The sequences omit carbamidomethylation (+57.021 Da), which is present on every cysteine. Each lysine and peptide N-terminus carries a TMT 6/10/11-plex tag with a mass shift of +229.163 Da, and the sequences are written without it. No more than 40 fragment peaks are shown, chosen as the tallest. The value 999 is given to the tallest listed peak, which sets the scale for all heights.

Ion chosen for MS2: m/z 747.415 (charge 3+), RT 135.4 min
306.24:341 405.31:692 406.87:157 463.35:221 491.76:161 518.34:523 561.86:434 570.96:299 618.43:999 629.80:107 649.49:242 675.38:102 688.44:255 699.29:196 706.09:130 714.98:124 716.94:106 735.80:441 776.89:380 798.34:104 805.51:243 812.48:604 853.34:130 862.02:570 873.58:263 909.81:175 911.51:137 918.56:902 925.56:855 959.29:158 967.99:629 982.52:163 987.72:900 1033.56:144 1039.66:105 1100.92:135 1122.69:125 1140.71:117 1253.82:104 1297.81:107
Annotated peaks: y2 +MR = 306.24 | y3 +V = 405.31 | y4 +I = 518.34 | y6 +GL = 688.44 | y8 +QG = 873.58 | y9 +N = 987.72 | y12^2+ +GTI = 629.80 | y14^2+ +IG = 714.98 | b5 = 699.29 | b6 +L = 812.48 | b6^2+ = 406.87 | b7 +I = 925.56 | b7^2+ = 463.35 | b8 +G = 982.52 | b9 +G = 1039.66 | b10 +T = 1140.71 | b10^2+ = 570.96 | b11 +I = 1253.82 | b14^2+ +NQG = 776.89 | b15^2+ +G = 805.51 | b16^2+ +L = 862.02 | b17^2+ +I = 918.56 | b18^2+ +V = 967.99 | b19^2+ +M = 1033.56 | y13-H2O^2+ = 649.49 | y14-H2O^2+ = 706.09 | b10-H2O = 1122.69 | b10-H2O^2+ = 561.86 | b11-H2O^2+ = 618.43 | b12-H2O^2+ = 675.38 | b17-H2O^2+ = 909.81 | b18-H2O^2+ = 959.29
Leading candidate: GPEDALIGGTINQGGLIVMR - 99%
Monoisotopic mass: 2239.2197 Da
Share of listed intensity explained: 89%
Cleavages seen: 14 of 19
Organism: Paratrimastix pyriformis
Measured neutral mass: 2239.223 Da

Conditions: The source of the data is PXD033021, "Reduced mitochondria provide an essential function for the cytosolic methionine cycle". The specimen is from Paratrimastix pyriformis. Recorded for this sample: material: cells; tmt channels: differential centrifugation subcellular fractions (LOPIT). The enzyme used for digestion was trypsin. Measured on Orbitrap Fusion (CID). Fragment tolerance: 0.5 m/z.